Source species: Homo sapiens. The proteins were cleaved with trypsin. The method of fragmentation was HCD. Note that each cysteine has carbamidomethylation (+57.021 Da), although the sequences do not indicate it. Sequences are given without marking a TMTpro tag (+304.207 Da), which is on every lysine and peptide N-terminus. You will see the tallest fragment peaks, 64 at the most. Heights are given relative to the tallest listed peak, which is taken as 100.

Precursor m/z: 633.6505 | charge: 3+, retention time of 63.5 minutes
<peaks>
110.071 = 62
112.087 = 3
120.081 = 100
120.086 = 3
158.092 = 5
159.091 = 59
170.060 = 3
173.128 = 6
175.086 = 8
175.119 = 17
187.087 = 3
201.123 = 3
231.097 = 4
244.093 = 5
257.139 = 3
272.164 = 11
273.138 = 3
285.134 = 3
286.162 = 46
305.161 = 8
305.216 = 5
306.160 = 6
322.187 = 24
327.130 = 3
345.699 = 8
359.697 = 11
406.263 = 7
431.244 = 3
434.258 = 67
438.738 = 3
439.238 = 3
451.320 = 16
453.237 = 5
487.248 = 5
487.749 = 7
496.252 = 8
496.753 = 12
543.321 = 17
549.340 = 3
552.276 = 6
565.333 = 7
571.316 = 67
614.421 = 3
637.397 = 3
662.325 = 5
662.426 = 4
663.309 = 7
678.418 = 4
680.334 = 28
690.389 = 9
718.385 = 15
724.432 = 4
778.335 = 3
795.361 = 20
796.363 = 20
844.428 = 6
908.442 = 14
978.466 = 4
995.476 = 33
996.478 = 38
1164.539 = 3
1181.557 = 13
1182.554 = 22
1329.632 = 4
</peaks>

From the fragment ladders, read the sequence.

Precursor record: m/z 633.6505 | charge 3+ | neutral mass 1897.930 Da.

y ladder as read from the C-terminus, with water plus a proton (19.018) as the base:
y1 175.119: +156.101 = R
y2 322.187: +147.068 = F
y4 552.276: +230.089 = perhaps E + T, or M + V (order unknown)
y5 680.334: +128.058 = Q
y6 795.361: +115.027 = D
y7 908.442: +113.081 = L/I
y8 995.476: +87.034 = S
y9 1181.557: +186.081 = W
Taking the last y ion from MH+ leaves 717.38 = a stretch of undetermined residues

Series: b; read from: N-terminus; start: a proton (1.007):
b1 434.258: +433.251 = E with the terminal +304.21
b2 571.316: +137.058 = H
b3 718.385: +147.069 = F

Result: EHFWSLDQ<gap 230.089>FR, incomplete where a mass is shown. Each L may be isoleucine.

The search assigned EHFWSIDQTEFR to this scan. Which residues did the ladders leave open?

Gap 230.089 -> TE (230.090)
The peptide's calculated mass is 1897.928 Da.

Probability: 99%
Fragment matches: 175.119 -> y1+, 322.187 -> y2+, 552.276 -> y4+, 680.334 -> y5+, 795.361 -> y6+, 908.442 -> y7+, 995.476 -> y8+, 1181.557 -> y9+, 434.258 -> b1+, 571.316 -> b2+, 286.162 -> b2++, 718.385 -> b3+, 359.697 -> b3++, 496.252 -> b5++, 158.092 -> y1-NH3+, 305.161 -> y2-NH3+, 662.325 -> y5-H2O+, 663.309 -> y5-NH3+, 778.335 -> y6-NH3+, 1164.539 -> y9-NH3+, 487.248 -> b5-H2O++, 406.263 -> a1+, 543.321 -> a2+, 690.389 -> a3+, 173.128 -> internal SI-CO, 201.123 -> internal SI, 231.097 -> internal TE, 244.093 -> internal DQ, 257.139 -> internal HF-CO, 285.134 -> internal HF, 110.071 -> imm. H, 112.087 -> imm. R-NH3, 120.081 -> imm. F, 159.091 -> imm. W, 305.216 -> intact tag, 796.363 -> y6+ isotope, 996.478 -> y8+ isotope